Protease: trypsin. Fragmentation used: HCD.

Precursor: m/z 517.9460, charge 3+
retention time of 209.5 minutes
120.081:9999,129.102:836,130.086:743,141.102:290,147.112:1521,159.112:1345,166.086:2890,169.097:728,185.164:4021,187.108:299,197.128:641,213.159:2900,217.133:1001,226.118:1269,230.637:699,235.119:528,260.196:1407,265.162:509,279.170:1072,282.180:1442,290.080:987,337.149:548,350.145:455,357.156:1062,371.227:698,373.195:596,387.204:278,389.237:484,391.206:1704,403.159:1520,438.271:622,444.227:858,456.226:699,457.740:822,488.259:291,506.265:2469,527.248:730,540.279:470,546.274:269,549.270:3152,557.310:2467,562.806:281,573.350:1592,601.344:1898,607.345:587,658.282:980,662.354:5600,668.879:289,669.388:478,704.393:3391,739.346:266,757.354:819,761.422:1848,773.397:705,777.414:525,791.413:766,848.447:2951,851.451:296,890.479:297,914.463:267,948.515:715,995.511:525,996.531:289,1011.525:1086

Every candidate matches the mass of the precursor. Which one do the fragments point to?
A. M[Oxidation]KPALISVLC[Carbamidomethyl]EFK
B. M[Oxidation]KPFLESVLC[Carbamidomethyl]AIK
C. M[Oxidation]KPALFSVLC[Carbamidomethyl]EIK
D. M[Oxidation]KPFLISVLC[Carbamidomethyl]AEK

Candidate C: M[Oxidation]KPALFSVLC[Carbamidomethyl]EIK. Matching the b and y ions to the spectrum gives 5 for A, 3 for B, 11 for C and 2 for D.

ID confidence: 99%
Interpreted peaks: immonium F (120.081), y5 (662.354), VL-CO internal (185.164), y4 (549.270), y7 (848.447), VL internal (213.159), b5 (557.310), y6 (761.422), y1 (147.112), PAL internal (282.180), y2 (260.196), SV-CO internal (159.112), C[Carbamidomethyl]E internal (290.080), b4 (444.227), y1-H2O (129.102), b7 (791.413), y1-NH3 (130.086), PA internal (169.097), b7-H2O (773.397), y3-H2O (371.227), y3 (389.237), b5-NH3 (540.279), SV internal (187.108), b8 (890.479), PA-CO internal (141.102), b7-H2O++ (387.204)